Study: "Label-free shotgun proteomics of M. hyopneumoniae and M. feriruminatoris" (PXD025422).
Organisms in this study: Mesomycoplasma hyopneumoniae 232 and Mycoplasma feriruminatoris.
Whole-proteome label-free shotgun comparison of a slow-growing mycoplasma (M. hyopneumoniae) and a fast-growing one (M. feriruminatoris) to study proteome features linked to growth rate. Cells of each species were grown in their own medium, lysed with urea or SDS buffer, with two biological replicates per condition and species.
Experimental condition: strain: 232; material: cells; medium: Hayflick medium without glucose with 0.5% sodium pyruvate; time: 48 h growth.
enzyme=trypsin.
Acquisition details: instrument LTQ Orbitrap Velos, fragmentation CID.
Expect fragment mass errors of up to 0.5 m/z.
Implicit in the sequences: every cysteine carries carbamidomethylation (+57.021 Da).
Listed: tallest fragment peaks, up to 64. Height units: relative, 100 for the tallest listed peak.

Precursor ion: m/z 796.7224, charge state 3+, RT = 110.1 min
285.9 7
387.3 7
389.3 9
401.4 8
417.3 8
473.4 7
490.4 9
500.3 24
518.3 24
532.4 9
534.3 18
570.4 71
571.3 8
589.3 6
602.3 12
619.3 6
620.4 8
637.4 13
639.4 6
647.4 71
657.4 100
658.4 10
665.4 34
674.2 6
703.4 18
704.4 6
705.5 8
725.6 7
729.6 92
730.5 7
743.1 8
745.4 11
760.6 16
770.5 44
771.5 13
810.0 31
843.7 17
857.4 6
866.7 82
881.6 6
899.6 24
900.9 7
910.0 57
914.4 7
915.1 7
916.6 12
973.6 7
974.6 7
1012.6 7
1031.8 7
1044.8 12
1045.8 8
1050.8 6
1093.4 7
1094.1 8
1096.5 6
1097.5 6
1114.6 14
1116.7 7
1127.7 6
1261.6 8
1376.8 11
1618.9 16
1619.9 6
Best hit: YYFDNPNSLFDLEISPLANR
Certainty: 0.99
Mods: none; Elemental formula: C110H158N26O34; Mass error: +0.8 ppm; Matched intensity: 56%; Backbone bonds with an ion: 13 of 19; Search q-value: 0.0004; Protein: DUF1410 domain-containing protein (mhp446, Q600K9); Location: 230-249; Taxon: Mesomycoplasma hyopneumoniae; Measured neutral mass: 2387.145 Da
Fragment ions:
285.9 7 y5++
387.3 7 none
389.3 9 none
401.4 8 none
417.3 8 none
473.4 7 y4
490.4 9 none
500.3 24 none
518.3 24 none
532.4 9 none
534.3 18 none
570.4 71 y5
571.3 8 none
589.3 6 b4
602.3 12 none
619.3 6 none
620.4 8 none
637.4 13 none
639.4 6 y6-H2O
647.4 71 none
657.4 100 y6
658.4 10 y6 iso1
665.4 34 none
674.2 6 none
703.4 18 b5
704.4 6 b5 iso1
705.5 8 none
725.6 7 none
729.6 92 none
730.5 7 none
743.1 8 none
745.4 11 b12++
760.6 16 none
770.5 44 y7
771.5 13 y7 iso1
810.0 31 b13++
843.7 17 y15++
857.4 6 b14-H2O++
866.7 82 b14++
881.6 6 y8-H2O
899.6 24 y8
900.9 7 none
910.0 57 b15++
914.4 7 b7
915.1 7 none
916.6 12 none
973.6 7 a8
974.6 7 none
1012.6 7 y9
1031.8 7 y18++
1044.8 12 none
1045.8 8 none
1050.8 6 b18++
1093.4 7 none
1094.1 8 none
1096.5 6 b9-H2O
1097.5 6 b9-NH3
1114.6 14 b9
1116.7 7 none
1127.7 6 y10
1261.6 8 b10
1376.8 11 b11
1618.9 16 b13
1619.9 6 b13 iso1